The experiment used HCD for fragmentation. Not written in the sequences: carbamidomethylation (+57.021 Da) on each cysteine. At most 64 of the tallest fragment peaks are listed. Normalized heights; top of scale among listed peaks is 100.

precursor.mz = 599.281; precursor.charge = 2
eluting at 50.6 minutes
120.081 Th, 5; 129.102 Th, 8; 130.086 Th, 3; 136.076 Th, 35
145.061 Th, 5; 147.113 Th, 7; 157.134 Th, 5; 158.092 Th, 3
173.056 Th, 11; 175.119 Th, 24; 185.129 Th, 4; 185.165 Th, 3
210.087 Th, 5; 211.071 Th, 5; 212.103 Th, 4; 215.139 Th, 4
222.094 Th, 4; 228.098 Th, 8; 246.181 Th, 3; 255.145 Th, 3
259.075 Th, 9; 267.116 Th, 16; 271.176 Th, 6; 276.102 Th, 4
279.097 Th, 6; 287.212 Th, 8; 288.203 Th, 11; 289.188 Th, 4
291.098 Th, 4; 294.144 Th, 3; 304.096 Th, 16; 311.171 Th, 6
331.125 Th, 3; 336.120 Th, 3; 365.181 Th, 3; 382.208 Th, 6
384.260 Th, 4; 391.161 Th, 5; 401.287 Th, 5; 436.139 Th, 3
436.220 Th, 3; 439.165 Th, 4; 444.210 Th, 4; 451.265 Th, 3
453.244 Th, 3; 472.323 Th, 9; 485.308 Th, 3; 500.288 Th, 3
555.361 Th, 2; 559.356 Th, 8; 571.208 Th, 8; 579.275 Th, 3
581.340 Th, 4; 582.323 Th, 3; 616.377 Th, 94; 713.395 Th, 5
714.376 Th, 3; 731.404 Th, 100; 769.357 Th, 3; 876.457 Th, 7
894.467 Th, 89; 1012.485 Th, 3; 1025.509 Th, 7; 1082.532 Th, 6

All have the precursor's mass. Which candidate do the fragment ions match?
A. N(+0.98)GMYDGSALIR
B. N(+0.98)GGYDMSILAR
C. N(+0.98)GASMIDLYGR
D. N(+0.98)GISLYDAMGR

Final answer: A, N(+0.98)GMYDGSALIR. Ion matches (b and y): 12 for A, 6 for B, 5 for C and 4 for D.

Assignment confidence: 99%
Labelled peaks:
m/z 136.08: immonium Y
m/z 145.06: a2
m/z 157.13: int. AL-CO
m/z 158.09: y1-NH3
m/z 173.06: b2
m/z 175.12: y1
m/z 185.13: int. AL
m/z 271.18: y2-NH3
m/z 276.10: a3
m/z 279.10: int. YD
m/z 288.20: y2
m/z 304.10: b3
m/z 331.13: int. DGSA
m/z 336.12: int. YDG
m/z 384.26: y3-NH3
m/z 401.29: y3
m/z 472.32: y4
m/z 559.36: y5
m/z 616.38: y6
m/z 713.40: y7-H2O
m/z 714.38: y7-NH3
m/z 731.40: y7
m/z 876.46: y8-H2O
m/z 894.47: y8
m/z 1025.51: y9
m/z 1082.53: y10